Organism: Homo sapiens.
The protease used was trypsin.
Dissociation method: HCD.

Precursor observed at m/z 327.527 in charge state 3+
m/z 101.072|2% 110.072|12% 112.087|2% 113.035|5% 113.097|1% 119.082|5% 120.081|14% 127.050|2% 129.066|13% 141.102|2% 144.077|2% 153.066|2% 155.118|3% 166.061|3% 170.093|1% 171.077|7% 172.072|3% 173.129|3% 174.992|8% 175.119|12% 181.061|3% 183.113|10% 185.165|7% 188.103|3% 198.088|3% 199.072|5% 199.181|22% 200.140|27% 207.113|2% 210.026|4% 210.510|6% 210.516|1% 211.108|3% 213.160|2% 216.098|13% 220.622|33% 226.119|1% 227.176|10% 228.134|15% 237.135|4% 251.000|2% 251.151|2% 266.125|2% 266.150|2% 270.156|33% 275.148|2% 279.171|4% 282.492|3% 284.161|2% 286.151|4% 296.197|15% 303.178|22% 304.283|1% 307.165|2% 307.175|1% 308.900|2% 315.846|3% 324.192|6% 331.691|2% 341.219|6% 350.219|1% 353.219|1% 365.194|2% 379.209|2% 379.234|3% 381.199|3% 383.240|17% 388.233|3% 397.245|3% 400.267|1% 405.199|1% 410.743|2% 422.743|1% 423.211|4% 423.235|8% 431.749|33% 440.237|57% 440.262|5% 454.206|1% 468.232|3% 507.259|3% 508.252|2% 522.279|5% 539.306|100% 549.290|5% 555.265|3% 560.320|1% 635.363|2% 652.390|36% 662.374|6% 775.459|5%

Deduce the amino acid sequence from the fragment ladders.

At charge 3+, a precursor m/z of 327.527 gives a neutral mass of 979.559 Da.

y series, read from the C-terminus, beginning at water plus a proton (19.018):
y1 175.119: +156.101 = R
y2 303.178: +128.059 = Q
y3 440.237: +137.059 = H
y4 539.306: +99.069 = V
y5 652.390: +113.084 = L/I
Spacing between the final y ion and MH+: 328.18 = an unresolved gap

The steps fix (328.18 Da)LVHQR, where a mass stands for residues that they leave open. Mass does not tell L from I, so L stands for either.

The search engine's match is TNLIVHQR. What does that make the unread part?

TNL accounts for the 328.18 gap (calc. 328.175).
Total: 979.556 Da calculated, 979.559 Da from the precursor.

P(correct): 0.85
Peak labels: imm Q at 101.072, imm H at 110.072, imm R-NH3 at 112.087, y1+ at 175.119, int IV-CO at 185.165, a2+ at 188.103, b2-H2O+ at 198.088, b2-NH3+ at 199.072, int LI-CO at 199.181, int NL-CO at 200.140, int IV at 213.160, b2+ at 216.098, y3++ at 220.622, int LI at 227.176, int NL at 228.134, int VH at 237.135, int HQ at 266.125, y4++ at 270.156, y2-NH3+ at 286.151, y2+ at 303.178, int NLI at 341.219, int IVH at 350.219, int VHQ at 365.194, y6++ at 383.240, y3-NH3+ at 423.211, y7-NH3++ at 431.749, y3+ at 440.237, y7++ at 440.262, y4-NH3+ at 522.279, y4+ at 539.306, y5-NH3+ at 635.363, y5+ at 652.390